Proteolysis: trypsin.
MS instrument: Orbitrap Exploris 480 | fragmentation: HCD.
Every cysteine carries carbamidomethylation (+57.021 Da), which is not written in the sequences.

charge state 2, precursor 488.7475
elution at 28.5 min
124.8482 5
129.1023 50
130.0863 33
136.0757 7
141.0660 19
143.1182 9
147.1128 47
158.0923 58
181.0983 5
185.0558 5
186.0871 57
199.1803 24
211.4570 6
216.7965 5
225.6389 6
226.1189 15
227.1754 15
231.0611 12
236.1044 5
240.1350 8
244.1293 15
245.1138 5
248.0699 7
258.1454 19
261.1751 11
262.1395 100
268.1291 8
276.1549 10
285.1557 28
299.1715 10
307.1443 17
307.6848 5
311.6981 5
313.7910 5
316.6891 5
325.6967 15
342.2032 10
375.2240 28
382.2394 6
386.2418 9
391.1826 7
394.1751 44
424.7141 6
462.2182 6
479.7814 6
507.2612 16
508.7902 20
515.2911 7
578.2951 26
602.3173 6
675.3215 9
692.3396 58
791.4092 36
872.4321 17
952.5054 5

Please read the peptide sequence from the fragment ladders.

The precursor at m/z 488.7475 with charge 2+ has a neutral mass of 975.480 Da.

In the y series, reading runs from the C-terminus and begins at water plus a proton (19.018):
y1 147.1128: +128.0950 = K
y2 307.1443: +160.0315 = C(+57.02)
y3 394.1751: +87.0308 = S
y4 507.2612: +113.0861 = L/I
y5 578.2951: +71.0339 = A
y6 692.3396: +114.0445 = N
y7 791.4092: +99.0696 = V
Gap between the last y ion and the whole peptide (MH+): 185.08 = a gap that may be A + N, or G + Q (this step gives no order)

The b ladder begins at 1.007 (a proton) and is read from the N-terminus:
b2 186.0871: +185.0798 = a gap that may be A + N, or G + Q (this step gives no order)
b3 285.1557: +99.0686 = V

Result: [gap 185.0798]VNALSCK, incomplete where a mass is shown. Any L could be I.

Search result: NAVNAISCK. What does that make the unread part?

Gap 185.0798 -> NA (185.080)
Whole peptide: calculated 975.481 Da, measured 975.480.

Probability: 99%
Marked peaks: 129.1023 y1-H2O; 130.0863 y1-NH3; 147.1128 y1; 158.0923 a2; 186.0871 b2; 248.0699 int. SC; 268.1291 b3-NH3; 285.1557 b3; 299.1715 int. NAI; 307.1443 y2; 394.1751 y3; 507.2612 y4; 578.2951 y5; 692.3396 y6; 791.4092 y7